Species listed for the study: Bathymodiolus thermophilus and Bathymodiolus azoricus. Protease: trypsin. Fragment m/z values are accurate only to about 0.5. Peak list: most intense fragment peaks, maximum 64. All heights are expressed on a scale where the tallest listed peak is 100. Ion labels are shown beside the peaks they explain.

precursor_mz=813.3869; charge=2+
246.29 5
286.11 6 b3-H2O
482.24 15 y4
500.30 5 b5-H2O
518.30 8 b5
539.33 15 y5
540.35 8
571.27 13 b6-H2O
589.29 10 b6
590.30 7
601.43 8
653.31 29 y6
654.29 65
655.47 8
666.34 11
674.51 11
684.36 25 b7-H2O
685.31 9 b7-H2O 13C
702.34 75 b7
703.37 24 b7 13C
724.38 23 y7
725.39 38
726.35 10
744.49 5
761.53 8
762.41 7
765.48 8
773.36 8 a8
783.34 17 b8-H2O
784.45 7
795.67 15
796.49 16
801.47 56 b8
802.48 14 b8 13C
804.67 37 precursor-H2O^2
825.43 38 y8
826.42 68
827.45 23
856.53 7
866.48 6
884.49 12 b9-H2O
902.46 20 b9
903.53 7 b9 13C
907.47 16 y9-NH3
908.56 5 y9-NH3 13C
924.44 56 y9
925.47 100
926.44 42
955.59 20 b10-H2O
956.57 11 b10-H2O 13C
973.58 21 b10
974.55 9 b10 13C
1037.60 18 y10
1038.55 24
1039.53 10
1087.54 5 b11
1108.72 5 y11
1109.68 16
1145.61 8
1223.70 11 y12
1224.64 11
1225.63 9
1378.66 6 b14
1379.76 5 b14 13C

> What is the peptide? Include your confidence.
TSDVDAIVTANGSM(+15.99)TK (near certain)

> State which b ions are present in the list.
b5, b6, b7, b8, b9, b10, b11 and b14.

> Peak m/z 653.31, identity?
m/z 653.31 is y6: the last 6 residues (NGSMTK), charge 1+.

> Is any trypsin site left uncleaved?
Count: 0.

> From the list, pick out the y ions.
y4, y5, y6, y7, y8, y9, y10, y11 and y12.